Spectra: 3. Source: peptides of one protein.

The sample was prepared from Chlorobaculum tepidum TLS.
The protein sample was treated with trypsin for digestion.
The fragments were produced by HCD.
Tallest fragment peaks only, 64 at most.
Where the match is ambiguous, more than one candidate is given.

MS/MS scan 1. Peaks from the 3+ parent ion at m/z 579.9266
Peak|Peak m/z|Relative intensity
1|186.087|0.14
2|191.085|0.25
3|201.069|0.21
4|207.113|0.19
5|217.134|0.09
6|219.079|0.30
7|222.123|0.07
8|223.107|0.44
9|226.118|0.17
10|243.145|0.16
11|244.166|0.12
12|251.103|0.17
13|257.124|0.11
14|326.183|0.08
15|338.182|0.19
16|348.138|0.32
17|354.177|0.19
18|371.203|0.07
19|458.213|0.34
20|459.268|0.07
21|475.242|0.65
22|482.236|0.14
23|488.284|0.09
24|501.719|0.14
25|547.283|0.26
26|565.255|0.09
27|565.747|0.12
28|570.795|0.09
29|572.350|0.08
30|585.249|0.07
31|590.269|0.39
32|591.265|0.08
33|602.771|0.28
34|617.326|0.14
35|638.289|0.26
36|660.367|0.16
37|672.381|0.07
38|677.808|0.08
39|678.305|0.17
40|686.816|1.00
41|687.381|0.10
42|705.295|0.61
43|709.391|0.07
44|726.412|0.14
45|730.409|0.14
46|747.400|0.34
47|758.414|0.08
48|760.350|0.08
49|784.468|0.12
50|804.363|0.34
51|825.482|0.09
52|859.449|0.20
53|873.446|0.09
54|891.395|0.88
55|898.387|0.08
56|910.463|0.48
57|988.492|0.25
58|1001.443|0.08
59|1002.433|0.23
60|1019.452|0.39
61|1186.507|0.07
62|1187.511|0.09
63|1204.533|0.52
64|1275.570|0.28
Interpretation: MSFPAGQQSVDDHYR, 0.99
Peaks accounted for: [(686.816, "y12++"), (891.395, "y7"), (475.242, "y3"), (705.295, "y5"), (1204.533, "y10"), (1019.452, "y8"), (590.269, "y4"), (458.213, "y3-NH3"), (804.363, "y6"), (348.138, "b3-H2O"), (219.079, "b2"), (1275.570, "y11"), (602.771, "y10++"), (638.289, "y11++"), (191.085, "a2"), (1002.433, "y8-NH3"), (201.069, "b2-H2O"), (354.177, "int(PAGQ)"), (338.182, "y2"), (226.118, "int(PAG)"), (678.305, "y12-NH3++"), (501.719, "y8-NH3++"), (186.087, "int(GQ)"), (482.236, "int(PAGQQ)"), (565.747, "y9-NH3++"), (257.124, "int(QQ)"), (1187.511, "y10-NH3"), (565.255, "y9-H2O++"), (1001.443, "y8-H2O"), (760.350, "y13++"), (591.265, "b6"), (677.808, "y12-H2O++")]

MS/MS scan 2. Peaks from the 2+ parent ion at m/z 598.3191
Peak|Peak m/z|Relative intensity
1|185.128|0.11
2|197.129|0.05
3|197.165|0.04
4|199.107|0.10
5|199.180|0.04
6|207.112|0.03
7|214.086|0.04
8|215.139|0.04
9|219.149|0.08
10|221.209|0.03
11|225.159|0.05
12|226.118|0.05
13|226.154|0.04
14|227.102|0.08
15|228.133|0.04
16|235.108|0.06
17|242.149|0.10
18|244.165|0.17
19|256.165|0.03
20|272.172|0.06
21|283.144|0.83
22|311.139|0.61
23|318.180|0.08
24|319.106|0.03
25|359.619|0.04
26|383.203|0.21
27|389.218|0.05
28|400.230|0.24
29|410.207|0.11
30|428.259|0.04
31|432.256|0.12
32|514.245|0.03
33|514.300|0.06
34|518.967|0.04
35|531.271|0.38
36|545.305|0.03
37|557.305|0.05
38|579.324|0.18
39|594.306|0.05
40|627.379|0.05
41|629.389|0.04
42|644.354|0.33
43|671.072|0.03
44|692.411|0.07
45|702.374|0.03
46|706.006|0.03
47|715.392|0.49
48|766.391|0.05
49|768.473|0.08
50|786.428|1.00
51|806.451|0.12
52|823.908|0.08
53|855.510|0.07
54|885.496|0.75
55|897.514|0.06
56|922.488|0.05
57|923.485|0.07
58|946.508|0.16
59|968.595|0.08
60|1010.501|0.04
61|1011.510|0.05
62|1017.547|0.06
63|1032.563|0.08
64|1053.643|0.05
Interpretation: YFVAAIMPQR, 0.99
Peaks accounted for: [(786.428, "y7"), (283.144, "a2"), (885.496, "y8"), (311.139, "b2"), (715.392, "y6"), (531.271, "y4"), (644.354, "y5"), (400.230, "y3"), (383.203, "y3-NH3"), (185.128, "int(AI)"), (410.207, "b3"), (242.149, "int(VAA)"), (318.180, "int(FVA)"), (1032.563, "y9"), (226.118, "int(PQ)"), (389.218, "int(FVAA)"), (256.165, "int(AAI)"), (514.245, "y4-NH3")]

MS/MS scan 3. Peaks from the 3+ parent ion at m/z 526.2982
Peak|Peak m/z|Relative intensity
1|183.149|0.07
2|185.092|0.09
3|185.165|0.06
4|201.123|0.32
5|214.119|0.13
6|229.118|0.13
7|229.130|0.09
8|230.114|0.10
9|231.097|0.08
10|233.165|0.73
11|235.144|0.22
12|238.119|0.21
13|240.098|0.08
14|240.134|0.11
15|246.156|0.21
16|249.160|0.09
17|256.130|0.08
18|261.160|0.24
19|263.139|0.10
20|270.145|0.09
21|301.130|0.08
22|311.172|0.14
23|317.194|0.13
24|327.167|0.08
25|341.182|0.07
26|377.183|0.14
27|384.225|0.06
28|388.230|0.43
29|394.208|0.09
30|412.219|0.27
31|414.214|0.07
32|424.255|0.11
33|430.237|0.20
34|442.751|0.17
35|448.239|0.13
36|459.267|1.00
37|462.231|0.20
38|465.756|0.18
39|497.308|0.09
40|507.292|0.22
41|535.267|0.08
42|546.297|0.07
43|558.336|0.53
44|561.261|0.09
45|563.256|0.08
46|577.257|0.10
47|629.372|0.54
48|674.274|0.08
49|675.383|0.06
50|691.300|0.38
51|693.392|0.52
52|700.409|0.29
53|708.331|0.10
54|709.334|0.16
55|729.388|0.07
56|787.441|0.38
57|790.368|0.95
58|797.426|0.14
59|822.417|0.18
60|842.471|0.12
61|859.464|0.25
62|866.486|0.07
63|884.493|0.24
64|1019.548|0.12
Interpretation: TPAAALPAPSAAVAAAAR, 0.99
Peaks accounted for: [(459.267, "y5"), (629.372, "y7"), (558.336, "y6"), (693.392, "b8"), (388.230, "y4"), (787.441, "y9"), (700.409, "y8"), (412.219, "b5"), (859.464, "b10-H2O"), (884.493, "y10"), (507.292, "b6-H2O"), (246.156, "y2"), (238.119, "int(APS-H2O)"), (442.751, "y10++"), (311.172, "int(PAAA)"), (214.119, "int(AAA)"), (317.194, "y3"), (1019.548, "b12"), (240.134, "int(PAA)"), (424.255, "int(PAAAL)"), (230.114, "int(SAA)"), (270.145, "b3"), (229.130, "y2-NH3"), (394.208, "b5-H2O"), (185.092, "int(PS)"), (327.167, "int(APSA)"), (256.130, "int(APS)"), (341.182, "b4"), (866.486, "y10-H2O"), (384.225, "a5"), (675.383, "b8-H2O")]

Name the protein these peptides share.
Membrane protein insertase YidC (yidC, Q8KGG2).

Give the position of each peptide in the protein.
TPAAALPAPSAAVAAAAR (44-61), YFVAAIMPQR (266-275), MSFPAGQQSVDDHYR (301-315).

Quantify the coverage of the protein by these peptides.
Of 590 residues, they cover 43 (7%).